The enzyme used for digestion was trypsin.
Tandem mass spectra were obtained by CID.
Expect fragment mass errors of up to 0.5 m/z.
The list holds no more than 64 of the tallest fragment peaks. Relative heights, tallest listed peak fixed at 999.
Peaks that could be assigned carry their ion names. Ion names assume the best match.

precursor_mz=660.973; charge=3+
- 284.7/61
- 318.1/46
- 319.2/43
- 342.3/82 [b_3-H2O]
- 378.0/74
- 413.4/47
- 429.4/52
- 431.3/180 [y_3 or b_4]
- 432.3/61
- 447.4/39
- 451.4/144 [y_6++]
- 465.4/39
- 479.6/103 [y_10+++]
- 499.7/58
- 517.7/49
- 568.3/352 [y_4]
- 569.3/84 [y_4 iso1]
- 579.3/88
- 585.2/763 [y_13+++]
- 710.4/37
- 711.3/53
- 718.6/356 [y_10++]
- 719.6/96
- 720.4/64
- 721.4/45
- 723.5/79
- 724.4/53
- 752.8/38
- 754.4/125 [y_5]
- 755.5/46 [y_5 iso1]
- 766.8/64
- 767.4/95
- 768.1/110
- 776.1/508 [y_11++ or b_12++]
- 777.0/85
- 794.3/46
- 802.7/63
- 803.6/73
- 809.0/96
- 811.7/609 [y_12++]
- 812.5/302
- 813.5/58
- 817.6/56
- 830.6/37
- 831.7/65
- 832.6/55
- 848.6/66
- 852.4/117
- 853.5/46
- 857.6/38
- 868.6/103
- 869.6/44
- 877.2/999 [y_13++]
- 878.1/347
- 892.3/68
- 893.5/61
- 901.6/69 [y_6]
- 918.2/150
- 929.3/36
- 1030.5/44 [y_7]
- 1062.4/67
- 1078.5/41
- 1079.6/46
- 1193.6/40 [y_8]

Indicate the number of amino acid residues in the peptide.
It has 15 residues.

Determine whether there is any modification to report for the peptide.
No, nothing to report.

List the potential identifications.
EVMADNKYEFWHQQR (very strong)

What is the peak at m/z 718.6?
What appears at m/z 718.6 is y_10++, namely the last 10 residues (NKYEFWHQQR), charge 2+.

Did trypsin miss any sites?
The count is 1, after K7.